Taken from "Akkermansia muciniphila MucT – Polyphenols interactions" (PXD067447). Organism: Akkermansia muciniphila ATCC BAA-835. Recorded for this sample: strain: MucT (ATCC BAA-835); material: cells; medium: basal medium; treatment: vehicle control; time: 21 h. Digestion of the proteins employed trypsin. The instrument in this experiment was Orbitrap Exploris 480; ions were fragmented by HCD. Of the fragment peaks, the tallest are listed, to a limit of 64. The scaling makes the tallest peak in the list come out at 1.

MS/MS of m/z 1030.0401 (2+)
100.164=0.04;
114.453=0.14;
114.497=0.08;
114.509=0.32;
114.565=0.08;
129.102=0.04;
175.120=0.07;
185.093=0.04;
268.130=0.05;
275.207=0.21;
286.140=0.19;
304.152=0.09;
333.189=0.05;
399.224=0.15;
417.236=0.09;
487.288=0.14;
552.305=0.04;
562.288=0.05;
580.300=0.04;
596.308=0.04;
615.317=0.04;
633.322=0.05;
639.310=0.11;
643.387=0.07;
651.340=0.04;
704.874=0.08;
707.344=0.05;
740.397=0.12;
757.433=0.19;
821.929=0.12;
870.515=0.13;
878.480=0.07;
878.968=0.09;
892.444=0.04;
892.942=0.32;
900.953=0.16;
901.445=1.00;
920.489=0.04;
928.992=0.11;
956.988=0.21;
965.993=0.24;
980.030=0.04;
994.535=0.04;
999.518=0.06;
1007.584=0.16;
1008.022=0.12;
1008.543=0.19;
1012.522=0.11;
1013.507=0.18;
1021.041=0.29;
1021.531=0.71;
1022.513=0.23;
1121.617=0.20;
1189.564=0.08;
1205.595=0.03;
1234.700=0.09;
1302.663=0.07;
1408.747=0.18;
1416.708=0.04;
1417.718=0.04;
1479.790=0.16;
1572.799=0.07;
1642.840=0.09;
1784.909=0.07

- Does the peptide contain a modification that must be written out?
  Yes, modified as follows: propionamide on C7.

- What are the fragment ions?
  precursor-NH3++: 1021.531
b15++: 892.942
precursor-H2O++: 1021.041
b16++: 956.988
y2: 275.207
y9: 1121.617
y6: 757.433
b3-H2O: 286.140
y11: 1408.747
y12: 1479.790
y8: 1007.584
b4-H2O: 399.224
y4: 487.288
y7: 870.515
y13++: 821.929
y12++: 740.397
y15++: 928.992
b4: 417.236
b3: 304.152
y10: 1234.700
y13: 1642.840
b10: 1189.564
y11++: 704.874
y5: 643.387
b13: 1572.799
y14++: 878.480
b11: 1302.663
b5-H2O: 562.288
b6-H2O: 633.322
y1-H2O: 129.102
b5: 580.300
y15-NH3++: 920.489
b2-H2O: 185.093
b6: 651.340
y9-H2O++: 552.305
b12 isotope: 1417.718
b12: 1416.708

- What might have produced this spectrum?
  1. TTTLYAC[Propionamide]LNHINRPDKK, 0.90

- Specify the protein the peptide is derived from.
  Type II secretion system protein E (Amuc_1586, B2ULL9), residues 309 to 325.

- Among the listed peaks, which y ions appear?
  y2, y4, y5, y6, y7, y8, y9, y10, y11, y12, y13, y14 and y15.

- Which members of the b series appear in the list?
  b3, b4, b5, b6, b10, b11, b12, b13, b15 and b16.